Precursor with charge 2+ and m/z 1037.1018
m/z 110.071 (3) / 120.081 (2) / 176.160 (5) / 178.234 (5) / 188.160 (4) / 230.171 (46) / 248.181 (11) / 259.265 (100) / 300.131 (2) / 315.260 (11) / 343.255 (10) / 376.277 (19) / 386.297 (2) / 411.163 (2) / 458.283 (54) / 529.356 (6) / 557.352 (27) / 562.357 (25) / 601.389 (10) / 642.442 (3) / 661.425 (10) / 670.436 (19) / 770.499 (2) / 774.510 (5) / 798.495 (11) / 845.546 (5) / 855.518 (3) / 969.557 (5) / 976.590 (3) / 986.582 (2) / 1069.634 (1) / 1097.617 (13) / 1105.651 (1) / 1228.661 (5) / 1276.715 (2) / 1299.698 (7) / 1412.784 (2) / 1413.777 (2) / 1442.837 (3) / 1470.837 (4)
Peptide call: (tmt)-IDVIQGNQMALVWK(tmt)
Confidence in the match: high
Alternative assignments: none
Modifications: a TMT 6/10/11-plex tag on the N-terminus and a TMT 6/10/11-plex tag on K14 | Monoisotopic mass: 2072.1858 Da | Error: +1.6 ppm | Bond coverage: 13 of 13 | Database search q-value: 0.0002 | From protein: Spore coat protein I (cotI, O34656) | Measured neutral mass: 2072.189 Da
What each peak is: 230.17 cleaved tag, 300.13 int(QGN), 315.26 a1, 343.26 b1, 376.28 y1, 458.28 b2, 529.36 a3, 557.35 b3, 562.36 y2, 642.44 a4, 661.43 y3, 670.44 b4, 770.50 a5, 774.51 y4, 798.50 b5, 845.55 y5, 855.52 b6, 969.56 b7, 976.59 y6, 1097.62 b8, 1228.66 b9, 1299.70 b10, 1412.78 b11, 1413.78 b11 iso1

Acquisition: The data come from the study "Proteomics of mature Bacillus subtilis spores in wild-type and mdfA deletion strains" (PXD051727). The sample material stems from Bacillus subtilis PY79. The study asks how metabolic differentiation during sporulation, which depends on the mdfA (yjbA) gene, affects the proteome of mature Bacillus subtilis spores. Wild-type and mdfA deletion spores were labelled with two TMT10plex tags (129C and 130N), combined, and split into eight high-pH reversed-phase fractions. Sample conditions: strain: PY79; material: mature spores; extract: high pH reversed-phase peptide fraction; fraction: 7. Proteins were subjected to digestion with trypsin. What were the spectra measured on? Orbitrap Fusion.